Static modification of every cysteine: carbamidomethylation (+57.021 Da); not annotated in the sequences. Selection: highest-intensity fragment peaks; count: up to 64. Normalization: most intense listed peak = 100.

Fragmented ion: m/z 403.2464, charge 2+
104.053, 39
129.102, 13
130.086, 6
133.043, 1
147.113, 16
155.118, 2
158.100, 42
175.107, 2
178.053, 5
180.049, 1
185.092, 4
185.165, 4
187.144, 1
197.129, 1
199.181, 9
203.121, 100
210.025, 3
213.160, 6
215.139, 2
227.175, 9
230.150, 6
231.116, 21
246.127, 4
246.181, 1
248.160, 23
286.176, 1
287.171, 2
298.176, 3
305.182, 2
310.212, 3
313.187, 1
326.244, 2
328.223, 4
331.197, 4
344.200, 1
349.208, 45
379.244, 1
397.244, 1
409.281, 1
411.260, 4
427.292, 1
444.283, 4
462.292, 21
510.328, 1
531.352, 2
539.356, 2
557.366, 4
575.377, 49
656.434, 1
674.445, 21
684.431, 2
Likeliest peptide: MVIITTK (toss-up); else MVLITTK (toss-up)
These differ only by I and L, which have the same mass.
Neutral mass: 804.478 Da
Peak annotations (best match): 104.053 (immonium M) | 129.102 (y1-H2O) | 130.086 (y1-NH3) | 147.113 (y1) | 185.165 (VI-CO internal) | 187.144 (IT-CO internal) | 197.129 (IT-H2O internal) | 199.181 (II-CO internal) | 203.121 (a2) | 213.160 (VI internal) | 215.139 (IT internal) | 227.175 (II internal) | 230.150 (y2-H2O) | 231.116 (b2) | 248.160 (y2) | 310.212 (IIT-H2O internal) | 326.244 (VII internal) | 328.223 (IIT internal) | 331.197 (y3-H2O) | 344.200 (b3) | 349.208 (y3) | 427.292 (VIIT internal) | 444.283 (y4-H2O) | 462.292 (y4) | 557.366 (y5-H2O) | 575.377 (y5) | 656.434 (y6-H2O) | 674.445 (y6)

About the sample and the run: The origin of the sample is Homo sapiens. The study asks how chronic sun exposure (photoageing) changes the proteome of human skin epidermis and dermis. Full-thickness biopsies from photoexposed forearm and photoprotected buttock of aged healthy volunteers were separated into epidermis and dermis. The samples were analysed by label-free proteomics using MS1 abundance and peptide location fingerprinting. Cleaved with trypsin. The spectra were recorded on Q Exactive.